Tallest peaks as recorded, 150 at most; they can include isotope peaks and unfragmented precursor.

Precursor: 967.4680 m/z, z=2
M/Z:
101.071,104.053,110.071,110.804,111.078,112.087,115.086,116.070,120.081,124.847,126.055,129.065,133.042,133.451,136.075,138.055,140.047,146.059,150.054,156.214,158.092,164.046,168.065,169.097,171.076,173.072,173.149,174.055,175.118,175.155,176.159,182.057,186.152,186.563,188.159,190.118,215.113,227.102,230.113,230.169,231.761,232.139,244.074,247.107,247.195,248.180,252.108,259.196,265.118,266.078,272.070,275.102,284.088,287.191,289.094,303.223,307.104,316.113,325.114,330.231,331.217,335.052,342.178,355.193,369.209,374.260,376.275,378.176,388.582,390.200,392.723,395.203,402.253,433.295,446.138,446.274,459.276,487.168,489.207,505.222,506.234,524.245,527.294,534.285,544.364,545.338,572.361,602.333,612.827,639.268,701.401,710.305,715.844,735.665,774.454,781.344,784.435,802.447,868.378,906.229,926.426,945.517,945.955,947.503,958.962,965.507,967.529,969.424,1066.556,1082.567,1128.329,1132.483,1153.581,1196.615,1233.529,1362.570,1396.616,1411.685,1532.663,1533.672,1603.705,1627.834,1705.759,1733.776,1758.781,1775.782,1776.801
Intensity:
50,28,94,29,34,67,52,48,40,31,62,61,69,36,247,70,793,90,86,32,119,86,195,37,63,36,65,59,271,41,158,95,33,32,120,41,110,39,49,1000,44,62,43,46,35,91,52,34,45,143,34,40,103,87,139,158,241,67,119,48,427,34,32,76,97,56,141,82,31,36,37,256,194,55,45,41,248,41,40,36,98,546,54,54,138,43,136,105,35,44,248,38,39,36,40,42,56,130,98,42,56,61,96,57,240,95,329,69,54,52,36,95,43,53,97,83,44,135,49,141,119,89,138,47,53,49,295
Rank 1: (+229.16)-TAGLETYTSAADEYGR
Probability correct: 99%
PTMs: a TMT 6/10/11-plex tag on the N-terminus | Theoretical neutral mass: 1932.9268 Da | Error: -2.8 ppm | Share of listed intensity explained: 46% | Bonds covered: 15 of 15 | Residues whose order the peaks leave open: none
Annotation: y1 = 175.118; y2 = 232.139; y3 = 395.203; y4 = 524.245; y5 = 639.268; y6 = 710.305; y7 = 781.344; y8 = 868.378; y9 = 969.424; y10 = 1132.483; y11 = 1233.529; y12 = 1362.570; y14 = 1532.663; y15 = 1603.705; b1 = 331.217; b2 = 402.253; b3 = 459.276; b4 = 572.361; b5 = 701.401; b6 = 802.447; b7 = 965.507; b8 = 1066.556; b9 = 1153.581; y1-NH3 = 158.092; y2-NH3 = 215.113; y3-NH3 = 378.176; y4-H2O = 506.234; b6-H2O = 784.435; b7-H2O = 947.503; a1 = 303.223; a2 = 374.260; a4 = 544.364; a6 = 774.454; precursor-NH3++ = 958.962; int(SAA) = 230.113; int(ADE) = 316.113; R-NH3 immonium = 112.087; Y immonium = 136.075; intact tag = 230.169

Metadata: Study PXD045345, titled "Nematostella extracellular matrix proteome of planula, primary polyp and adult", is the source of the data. The biological material was derived from Nematostella vectensis. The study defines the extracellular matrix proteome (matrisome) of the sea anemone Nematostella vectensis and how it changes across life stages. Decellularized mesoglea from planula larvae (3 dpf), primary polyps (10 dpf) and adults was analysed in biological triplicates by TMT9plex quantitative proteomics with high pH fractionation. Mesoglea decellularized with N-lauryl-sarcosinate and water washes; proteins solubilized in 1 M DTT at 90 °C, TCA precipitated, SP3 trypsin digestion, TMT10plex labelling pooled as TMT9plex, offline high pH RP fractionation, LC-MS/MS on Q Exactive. The peptides result from digestion with trypsin. For these measurements the instrument was Q Exactive.